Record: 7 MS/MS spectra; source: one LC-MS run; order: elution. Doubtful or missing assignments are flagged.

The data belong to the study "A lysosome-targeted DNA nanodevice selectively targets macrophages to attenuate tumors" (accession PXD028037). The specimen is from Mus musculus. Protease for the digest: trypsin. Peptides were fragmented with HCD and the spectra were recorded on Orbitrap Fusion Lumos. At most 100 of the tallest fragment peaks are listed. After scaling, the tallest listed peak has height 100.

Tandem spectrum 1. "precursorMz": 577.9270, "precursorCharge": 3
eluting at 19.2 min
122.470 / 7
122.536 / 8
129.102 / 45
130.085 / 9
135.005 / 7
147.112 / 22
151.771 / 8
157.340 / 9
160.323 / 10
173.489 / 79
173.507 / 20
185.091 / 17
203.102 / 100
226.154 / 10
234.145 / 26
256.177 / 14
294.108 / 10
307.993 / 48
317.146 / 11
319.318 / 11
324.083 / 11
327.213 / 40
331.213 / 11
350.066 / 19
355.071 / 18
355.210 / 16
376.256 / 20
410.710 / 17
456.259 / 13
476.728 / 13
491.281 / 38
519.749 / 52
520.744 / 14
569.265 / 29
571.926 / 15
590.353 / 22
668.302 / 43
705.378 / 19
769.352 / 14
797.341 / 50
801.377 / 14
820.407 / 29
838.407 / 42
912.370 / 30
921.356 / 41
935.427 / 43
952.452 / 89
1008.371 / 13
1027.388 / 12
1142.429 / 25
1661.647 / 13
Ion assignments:
ion	m/z
y_1-H2O	129.10
y_1-NH3	130.09
y_1	147.11
b_2	256.18
b_3	327.21
y_3	376.26
y_7²⁺	410.71
b_4	456.26
y_4	491.28
p-H2O³⁺	571.93
y_5	590.35
b_6	668.30
y_6	705.38
a_7	769.35
b_7	797.34
y_7	820.41
b_8	912.37
y_8	935.43
b_9	1027.39
b_10	1142.43
Proposed peptide: RVAED(-h2o)DEDDDVDTKK (confidence 0.45); or RVAEDD(-h2o)EDDDVDTKK (confidence 0.45)

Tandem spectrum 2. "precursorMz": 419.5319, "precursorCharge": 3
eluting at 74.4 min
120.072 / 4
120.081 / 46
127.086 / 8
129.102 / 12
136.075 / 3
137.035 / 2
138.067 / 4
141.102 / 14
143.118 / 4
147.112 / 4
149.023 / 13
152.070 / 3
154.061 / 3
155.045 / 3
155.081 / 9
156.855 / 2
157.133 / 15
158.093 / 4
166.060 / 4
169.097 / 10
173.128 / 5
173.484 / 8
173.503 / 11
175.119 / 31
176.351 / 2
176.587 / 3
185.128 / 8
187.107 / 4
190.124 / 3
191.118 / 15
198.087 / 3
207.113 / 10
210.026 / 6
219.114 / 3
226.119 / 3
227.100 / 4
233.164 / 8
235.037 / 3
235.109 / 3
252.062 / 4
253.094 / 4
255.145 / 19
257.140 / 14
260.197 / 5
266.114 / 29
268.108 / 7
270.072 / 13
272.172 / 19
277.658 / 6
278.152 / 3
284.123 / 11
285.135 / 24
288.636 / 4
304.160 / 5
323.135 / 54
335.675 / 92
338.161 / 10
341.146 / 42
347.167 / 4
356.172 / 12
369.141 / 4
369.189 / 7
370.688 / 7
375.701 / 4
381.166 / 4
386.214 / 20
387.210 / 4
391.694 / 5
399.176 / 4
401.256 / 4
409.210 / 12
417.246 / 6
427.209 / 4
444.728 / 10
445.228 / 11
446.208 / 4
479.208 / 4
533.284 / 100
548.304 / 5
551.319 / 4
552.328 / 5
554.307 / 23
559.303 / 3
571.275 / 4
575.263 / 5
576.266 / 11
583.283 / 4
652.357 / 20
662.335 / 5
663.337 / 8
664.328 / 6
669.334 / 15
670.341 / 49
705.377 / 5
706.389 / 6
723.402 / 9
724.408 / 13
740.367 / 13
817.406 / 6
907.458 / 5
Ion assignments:
ion	m/z
immonium F	120.08
b_2-H2O	137.04
b_2	155.05
y_1-NH3	158.09
y_1	175.12
b_3-H2O	252.06
y_2-NH3	255.15
b_3	270.07
y_2	272.17
y_5²⁺	335.68
a_4	341.15
internal AFH	356.17
b_4	369.14
y_3-NH3	369.19
y_3	386.21
internal HFN	399.18
y_6²⁺	409.21
y_7²⁺	444.73
y_7²⁺ isotope	445.23
y_4	533.28
y_5	670.34
y_6	817.41
Proposed peptide: GN(-nh3)DVAFHFNPR (confidence 0.70)

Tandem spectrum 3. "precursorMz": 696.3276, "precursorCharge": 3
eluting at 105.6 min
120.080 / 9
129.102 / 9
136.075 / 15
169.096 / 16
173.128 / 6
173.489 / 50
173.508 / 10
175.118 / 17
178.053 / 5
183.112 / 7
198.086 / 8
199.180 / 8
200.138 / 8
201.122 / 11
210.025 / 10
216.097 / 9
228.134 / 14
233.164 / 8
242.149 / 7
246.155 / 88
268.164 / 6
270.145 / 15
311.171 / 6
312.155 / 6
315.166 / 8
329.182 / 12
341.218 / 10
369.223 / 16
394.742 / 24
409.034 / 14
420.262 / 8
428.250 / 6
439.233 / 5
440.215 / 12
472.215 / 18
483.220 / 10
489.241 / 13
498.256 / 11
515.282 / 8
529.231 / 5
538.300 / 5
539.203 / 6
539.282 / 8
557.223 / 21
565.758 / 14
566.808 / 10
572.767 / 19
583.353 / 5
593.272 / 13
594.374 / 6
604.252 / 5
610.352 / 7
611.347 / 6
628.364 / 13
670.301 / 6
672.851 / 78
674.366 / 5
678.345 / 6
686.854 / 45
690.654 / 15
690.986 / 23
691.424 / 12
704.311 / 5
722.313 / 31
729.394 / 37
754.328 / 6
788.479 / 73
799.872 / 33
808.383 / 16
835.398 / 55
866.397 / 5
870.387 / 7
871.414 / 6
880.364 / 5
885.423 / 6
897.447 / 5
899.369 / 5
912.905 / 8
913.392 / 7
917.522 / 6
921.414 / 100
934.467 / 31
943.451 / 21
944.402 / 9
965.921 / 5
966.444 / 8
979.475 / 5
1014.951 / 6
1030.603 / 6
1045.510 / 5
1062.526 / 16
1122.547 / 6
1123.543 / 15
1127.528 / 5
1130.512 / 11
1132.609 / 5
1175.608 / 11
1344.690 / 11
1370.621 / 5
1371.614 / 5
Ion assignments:
ion	m/z
immonium Y	136.08
y_1	175.12
y_2	246.16
b_4	472.22
b_9²⁺	483.22
y_4	489.24
b_5	529.23
p-NH3³⁺	690.65
p-NH3³⁺ isotope	690.99
b_14²⁺	799.87
y_14²⁺	808.38
b_16-NH3²⁺	912.91
b_16²⁺	921.41
y_17²⁺	965.92
y_9	1122.55
b_12	1370.62
b_12 isotope	1371.61
Proposed peptide: RAEDGSVIDYELIDQDAR, carrying a sodium ion in place of a proton (+21.982 Da) at an undetermined site (confidence 0.30)

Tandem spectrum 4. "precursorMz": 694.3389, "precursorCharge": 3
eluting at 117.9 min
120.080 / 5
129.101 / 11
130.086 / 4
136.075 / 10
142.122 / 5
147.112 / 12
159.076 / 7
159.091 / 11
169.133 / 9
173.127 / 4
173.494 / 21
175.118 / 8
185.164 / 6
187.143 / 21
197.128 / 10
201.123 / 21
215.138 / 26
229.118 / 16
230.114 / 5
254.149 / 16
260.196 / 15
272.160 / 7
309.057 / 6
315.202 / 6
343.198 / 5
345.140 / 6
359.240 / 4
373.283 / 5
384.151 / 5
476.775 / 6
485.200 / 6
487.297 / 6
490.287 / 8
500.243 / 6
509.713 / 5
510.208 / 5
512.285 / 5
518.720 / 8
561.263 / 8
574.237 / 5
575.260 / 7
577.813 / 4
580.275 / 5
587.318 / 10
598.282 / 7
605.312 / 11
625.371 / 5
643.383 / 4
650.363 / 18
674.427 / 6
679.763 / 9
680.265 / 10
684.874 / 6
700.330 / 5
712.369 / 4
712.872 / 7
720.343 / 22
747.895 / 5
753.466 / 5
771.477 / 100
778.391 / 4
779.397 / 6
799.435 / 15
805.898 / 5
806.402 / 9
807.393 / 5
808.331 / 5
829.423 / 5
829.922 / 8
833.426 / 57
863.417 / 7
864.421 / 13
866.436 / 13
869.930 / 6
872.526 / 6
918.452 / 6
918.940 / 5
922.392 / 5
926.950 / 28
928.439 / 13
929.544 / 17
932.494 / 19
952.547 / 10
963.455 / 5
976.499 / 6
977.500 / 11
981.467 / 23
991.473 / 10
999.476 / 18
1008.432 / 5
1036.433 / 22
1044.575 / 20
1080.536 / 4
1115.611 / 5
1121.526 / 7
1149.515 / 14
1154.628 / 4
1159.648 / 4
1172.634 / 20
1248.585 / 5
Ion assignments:
ion	m/z
y_1-H2O	129.10
y_1-NH3	130.09
y_1	147.11
a_2	201.12
b_2	229.12
y_2	260.20
y_4	490.29
y_5	605.31
y_6	720.34
y_14²⁺	805.90
y_14²⁺ isotope	806.40
y_7	833.43
y_15²⁺	869.93
b_8	922.39
y_16²⁺	926.95
y_8	932.49
y_17²⁺	991.47
a_9	1008.43
b_9	1036.43
a_10	1121.53
b_10	1149.52
b_11	1248.59
Proposed peptide: VENQENVSNLVIDDTELK with a sodium ion in place of a proton (+21.982 Da) (unlocalised) (confidence 0.90)
From protein: Adenylyl cyclase-associated protein 1 (Cap1, P40124) | Protein's organism: Mus musculus

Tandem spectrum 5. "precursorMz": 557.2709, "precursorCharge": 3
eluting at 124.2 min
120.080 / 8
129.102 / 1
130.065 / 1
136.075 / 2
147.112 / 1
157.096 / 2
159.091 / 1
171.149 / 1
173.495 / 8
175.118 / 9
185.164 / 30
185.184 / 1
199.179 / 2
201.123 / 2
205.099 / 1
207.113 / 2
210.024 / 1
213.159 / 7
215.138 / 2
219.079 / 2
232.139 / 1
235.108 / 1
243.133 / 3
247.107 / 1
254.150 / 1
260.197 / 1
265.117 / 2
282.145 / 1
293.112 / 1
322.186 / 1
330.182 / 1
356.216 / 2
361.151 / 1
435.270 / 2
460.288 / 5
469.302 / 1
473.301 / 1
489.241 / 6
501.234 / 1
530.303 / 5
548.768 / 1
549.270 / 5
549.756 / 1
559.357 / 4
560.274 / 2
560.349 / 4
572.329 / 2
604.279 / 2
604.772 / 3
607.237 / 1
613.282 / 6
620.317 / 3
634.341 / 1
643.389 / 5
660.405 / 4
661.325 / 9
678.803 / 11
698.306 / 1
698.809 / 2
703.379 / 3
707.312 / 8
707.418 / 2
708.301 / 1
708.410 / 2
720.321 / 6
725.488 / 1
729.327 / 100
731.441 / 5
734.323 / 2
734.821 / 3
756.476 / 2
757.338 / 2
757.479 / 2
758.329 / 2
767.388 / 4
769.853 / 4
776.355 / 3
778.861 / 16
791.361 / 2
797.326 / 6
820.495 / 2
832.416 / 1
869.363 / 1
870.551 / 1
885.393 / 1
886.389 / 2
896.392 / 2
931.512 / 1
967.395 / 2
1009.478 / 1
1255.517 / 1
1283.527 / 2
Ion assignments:
ion	m/z
immonium W	159.09
y_1	175.12
a_2	185.16
internal VT	201.12
b_2	213.16
internal TMQ	361.15
y_4	489.24
y_5	560.27
y_10-H2O²⁺	604.28
y_10-NH3²⁺	604.77
y_10²⁺	613.28
y_6	661.33
y_11²⁺	678.80
y_12-H2O²⁺	720.32
y_12²⁺	729.33
y_13-H2O²⁺	769.85
y_13²⁺	778.86
y_8-NH3	967.40
b_8	1009.48
Proposed peptide: LVTMQIWDTAGQER plus a sodium ion in place of a proton (+21.982 Da), site not determined (confidence 0.90)
From protein: Ras-related protein Rab-7a (Rab7a, P51150) | Protein's organism: Mus musculus

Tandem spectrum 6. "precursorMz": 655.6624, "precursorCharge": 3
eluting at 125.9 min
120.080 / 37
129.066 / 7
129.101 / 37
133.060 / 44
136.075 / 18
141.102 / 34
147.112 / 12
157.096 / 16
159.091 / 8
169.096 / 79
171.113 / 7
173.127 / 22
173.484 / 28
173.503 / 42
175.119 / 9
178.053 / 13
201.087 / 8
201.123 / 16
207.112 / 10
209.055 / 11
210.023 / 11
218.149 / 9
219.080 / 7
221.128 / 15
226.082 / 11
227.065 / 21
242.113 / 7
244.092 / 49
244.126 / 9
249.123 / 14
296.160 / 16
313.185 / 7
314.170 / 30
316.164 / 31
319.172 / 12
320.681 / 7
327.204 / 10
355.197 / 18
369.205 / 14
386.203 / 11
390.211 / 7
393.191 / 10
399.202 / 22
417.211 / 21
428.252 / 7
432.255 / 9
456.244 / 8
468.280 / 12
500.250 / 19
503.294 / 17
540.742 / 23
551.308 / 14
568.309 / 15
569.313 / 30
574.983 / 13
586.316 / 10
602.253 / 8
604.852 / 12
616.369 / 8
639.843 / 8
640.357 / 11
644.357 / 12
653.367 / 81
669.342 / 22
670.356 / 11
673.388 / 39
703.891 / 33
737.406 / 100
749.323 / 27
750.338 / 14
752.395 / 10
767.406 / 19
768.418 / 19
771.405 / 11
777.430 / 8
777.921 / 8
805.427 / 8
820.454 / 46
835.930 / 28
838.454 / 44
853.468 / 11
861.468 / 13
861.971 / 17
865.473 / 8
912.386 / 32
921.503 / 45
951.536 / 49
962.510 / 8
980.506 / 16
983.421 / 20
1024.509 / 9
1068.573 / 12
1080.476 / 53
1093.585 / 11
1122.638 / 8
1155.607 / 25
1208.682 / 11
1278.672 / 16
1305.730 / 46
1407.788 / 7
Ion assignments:
ion	m/z
immonium F	120.08
immonium Y	136.08
a_2	173.13
y_1	175.12
b_2	201.12
y_3	390.21
y_9²⁺	540.74
b_6-H2O	568.31
b_6	586.32
y_5	602.25
y_6	749.32
y_7	912.39
y_8	983.42
y_9	1080.48
Proposed peptide: TVTNAVVTVPAYFN(-nh3)DSQR (confidence 0.35)

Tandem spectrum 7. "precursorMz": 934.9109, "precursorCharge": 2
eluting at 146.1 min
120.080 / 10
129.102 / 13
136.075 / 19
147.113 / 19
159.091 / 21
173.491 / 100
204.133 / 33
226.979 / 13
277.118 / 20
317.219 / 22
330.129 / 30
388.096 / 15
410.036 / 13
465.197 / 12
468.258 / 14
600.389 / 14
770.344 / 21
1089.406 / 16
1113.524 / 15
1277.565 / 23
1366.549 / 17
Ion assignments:
ion	m/z
y_1-H2O	129.10
immonium Y	136.08
y_1	147.11
immonium W	159.09
y_2	204.13
y_3	317.22
b_3	330.13
y_12²⁺	770.34
b_9	1089.41
y_10	1277.57
b_11	1366.55
Proposed peptide: DVDYVC(cam)ISDNYWLGK, carrying a sodium ion in place of a proton (+21.982 Da) at an undetermined site (confidence 0.90)
From protein: Cytosolic non-specific dipeptidase (Cndp2, Q9D1A2) | Protein's organism: Mus musculus